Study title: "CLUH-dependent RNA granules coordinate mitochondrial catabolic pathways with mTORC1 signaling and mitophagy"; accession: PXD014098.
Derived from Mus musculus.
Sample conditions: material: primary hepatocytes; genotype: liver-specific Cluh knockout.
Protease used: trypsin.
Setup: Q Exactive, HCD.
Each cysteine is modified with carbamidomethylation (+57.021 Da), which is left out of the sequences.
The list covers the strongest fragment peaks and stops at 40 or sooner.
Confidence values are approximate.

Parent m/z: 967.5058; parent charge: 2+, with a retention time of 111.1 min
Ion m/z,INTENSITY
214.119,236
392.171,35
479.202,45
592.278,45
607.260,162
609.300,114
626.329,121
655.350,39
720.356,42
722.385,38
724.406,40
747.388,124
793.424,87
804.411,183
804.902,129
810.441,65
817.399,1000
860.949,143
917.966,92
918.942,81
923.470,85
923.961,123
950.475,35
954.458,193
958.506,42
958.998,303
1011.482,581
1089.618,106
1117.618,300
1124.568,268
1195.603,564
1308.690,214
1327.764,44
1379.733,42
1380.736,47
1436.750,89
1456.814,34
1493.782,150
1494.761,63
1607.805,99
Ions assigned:
y3 +GCR	392.17
y4 +S	479.20
y6 +GA	607.26
y7 +L	720.36
y8 +P	817.40
y9 +H	954.46
y10 +G	1011.48
y11 +L	1124.57
y12 +A	1195.60
y13 +I	1308.69
y14 +A	1379.73
y15 +G	1436.75
y16 +G	1493.78
y16++	747.39
y17 +N	1607.81
y17++	804.41
y18++ +I	860.95
y19++ +N	917.97
b2 +VN	214.12
b7	626.33
b9 +IA	810.44
b12 +LGH	1117.62
b14 +PL	1327.76
b7-NH3	609.30
b8-NH3	722.39
b9-NH3	793.42
a12	1089.62
p-H2O++	958.51
p-NH3++	959.00
y14 isotope	1380.74
First choice: VNINGGAIALGHPLGASGCR
Confidence: 99%
Formula: C81H136N28O25S
Precursor mass error: +0.9 ppm
Protein: Acetyl-Coenzyme A acetyltransferase 3 (Acat3, Q80X81)
Protein positions: 342-361
Residues the ladder does not order: G15-A16, G18-R20